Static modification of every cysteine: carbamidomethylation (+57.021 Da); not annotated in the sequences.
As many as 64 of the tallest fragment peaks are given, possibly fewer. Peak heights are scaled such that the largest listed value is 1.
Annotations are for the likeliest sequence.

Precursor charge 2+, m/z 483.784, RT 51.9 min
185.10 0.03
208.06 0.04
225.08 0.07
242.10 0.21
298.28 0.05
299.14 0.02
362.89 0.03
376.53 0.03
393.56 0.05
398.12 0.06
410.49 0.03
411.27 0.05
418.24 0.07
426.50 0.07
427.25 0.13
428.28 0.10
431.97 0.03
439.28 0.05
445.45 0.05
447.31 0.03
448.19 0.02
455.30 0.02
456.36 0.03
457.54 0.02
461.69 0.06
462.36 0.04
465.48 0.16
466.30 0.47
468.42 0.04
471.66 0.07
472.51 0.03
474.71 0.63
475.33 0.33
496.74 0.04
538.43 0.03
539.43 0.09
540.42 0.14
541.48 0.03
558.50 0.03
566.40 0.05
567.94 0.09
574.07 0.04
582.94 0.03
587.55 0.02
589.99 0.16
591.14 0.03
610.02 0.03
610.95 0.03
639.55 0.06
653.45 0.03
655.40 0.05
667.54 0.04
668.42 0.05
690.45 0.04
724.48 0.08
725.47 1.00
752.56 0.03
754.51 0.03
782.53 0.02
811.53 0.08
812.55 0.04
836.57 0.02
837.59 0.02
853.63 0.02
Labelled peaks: 185.10 [y1], 298.28 [y2], 539.43 [y4], 668.42 [y5], 725.47 [y6], 427.25 [y7++], 242.10 [b2], 428.28 [b4], 782.53 [b7], 225.08 [b2-NH3], 754.51 [a7], 474.71 [prec-H2O++]
Sequence: LQGEQLLR(+10)
Probability: 99%
Monoisotopic mass: 965.5533 Da; Share of listed intensity explained: 44%; Bond coverage: 6 of 7; Protein: Capsular polysaccharide synthesis enzyme CapF (capF, A0A0H3KDF0); Position in protein: 108-115; Observed mass: 965.553 Da; Order not shown by the fragments: Q5-L6

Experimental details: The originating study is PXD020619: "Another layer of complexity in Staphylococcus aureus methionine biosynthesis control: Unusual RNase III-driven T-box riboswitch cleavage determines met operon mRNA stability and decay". Sample source (organism): Staphylococcus aureus subsp. aureus str. Newman. The digesting enzyme was trypsin. Fragmentation was done with CID. Fragment m/z values are accurate only to about 0.5.